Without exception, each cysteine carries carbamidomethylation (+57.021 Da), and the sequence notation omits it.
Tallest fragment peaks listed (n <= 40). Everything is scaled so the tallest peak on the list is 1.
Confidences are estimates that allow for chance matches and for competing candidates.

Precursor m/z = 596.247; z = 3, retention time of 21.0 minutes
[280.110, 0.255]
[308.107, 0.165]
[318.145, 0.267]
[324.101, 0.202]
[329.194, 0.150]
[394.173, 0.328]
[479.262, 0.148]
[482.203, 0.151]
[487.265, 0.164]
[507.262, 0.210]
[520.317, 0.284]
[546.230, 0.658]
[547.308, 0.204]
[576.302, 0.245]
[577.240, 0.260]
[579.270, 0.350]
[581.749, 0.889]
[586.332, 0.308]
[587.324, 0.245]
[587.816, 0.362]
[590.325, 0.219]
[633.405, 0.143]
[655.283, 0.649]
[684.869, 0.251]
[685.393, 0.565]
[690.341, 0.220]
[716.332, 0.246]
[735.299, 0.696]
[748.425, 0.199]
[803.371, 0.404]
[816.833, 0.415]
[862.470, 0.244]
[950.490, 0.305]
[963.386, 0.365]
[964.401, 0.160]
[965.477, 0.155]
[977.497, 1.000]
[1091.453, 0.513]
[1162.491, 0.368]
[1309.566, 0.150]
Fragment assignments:
y_4	579.270
y_5 +H	716.332
y_6 +S	803.371
y_7 +C	963.386
y_7^2+	482.203
y_9 +GA	1091.453
y_9^2+	546.230
y_10 +A	1162.491
y_10^2+	581.749
y_11 +F	1309.566
y_11^2+	655.283
y_12^2+ +C	735.299
y_13^2+ +Y	816.833
y_14^3+ +P	577.240
b_3 +GPY	318.145
int(CF-28)	280.110
int(CF)	308.107
int(YC)	324.101
Assignment: GPYCFAGACSHCLMR [0.99]
Modified residues: only the fixed ones
Chemical formula: C74H111N23O21S4
Monoisotopic mass: 1785.7208 Da
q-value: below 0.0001
Precursor neutral mass: 1785.719 Da
Order taken from the database: G7-A8, C12-R15

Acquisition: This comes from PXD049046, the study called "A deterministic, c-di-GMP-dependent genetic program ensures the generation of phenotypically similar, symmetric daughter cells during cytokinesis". The sample comes from Myxococcus xanthus. Conditions of this sample: material: cells; treatment: biotin 100 µM and cephalexin 35 µg/ml; time: 4 h; medium: 1% CTT liquid medium; extract: streptavidin enrichment of biotinylated proteins, on-bead tryptic digest. The peptides result from digestion with trypsin. Note that the data were acquired on Orbitrap Exploris 480 with HCD fragmentation.